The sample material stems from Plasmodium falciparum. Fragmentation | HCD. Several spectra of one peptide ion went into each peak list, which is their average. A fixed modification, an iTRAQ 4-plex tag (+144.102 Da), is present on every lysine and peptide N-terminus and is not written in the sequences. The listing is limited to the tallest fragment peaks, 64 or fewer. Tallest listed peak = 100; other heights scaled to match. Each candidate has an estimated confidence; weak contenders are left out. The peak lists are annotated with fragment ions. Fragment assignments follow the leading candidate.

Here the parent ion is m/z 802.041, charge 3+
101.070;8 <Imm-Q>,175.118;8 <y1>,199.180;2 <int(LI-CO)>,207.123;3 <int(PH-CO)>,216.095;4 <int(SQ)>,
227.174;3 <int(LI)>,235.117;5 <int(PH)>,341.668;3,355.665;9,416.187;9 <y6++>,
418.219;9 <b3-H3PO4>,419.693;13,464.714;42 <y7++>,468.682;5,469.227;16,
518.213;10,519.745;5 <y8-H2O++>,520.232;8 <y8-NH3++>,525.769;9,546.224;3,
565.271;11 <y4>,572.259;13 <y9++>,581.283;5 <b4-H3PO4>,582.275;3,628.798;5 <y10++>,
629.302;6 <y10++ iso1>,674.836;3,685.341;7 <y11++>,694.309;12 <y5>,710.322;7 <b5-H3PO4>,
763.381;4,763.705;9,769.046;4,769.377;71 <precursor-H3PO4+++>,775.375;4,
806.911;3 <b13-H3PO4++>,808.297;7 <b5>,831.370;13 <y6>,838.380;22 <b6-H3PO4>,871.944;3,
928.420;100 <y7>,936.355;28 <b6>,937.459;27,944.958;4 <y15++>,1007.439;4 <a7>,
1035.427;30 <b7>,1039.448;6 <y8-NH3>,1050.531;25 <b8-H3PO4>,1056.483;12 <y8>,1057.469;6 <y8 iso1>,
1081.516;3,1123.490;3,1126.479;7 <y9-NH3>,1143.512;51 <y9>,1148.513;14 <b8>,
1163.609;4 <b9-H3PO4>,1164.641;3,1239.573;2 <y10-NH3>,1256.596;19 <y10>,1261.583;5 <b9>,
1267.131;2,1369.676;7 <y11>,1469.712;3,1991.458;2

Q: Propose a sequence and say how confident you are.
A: FGS(ph)YEQVLISQPHEFNER
Assignment confidence: secure

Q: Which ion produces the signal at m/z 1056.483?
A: The ion at m/z 1056.483 is y8, corresponding to the last 8 residues (QPHEFNER), charge 1+.

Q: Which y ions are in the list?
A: y1, y4, y5, y6, y7, y8, y9, y10, y11 and y15.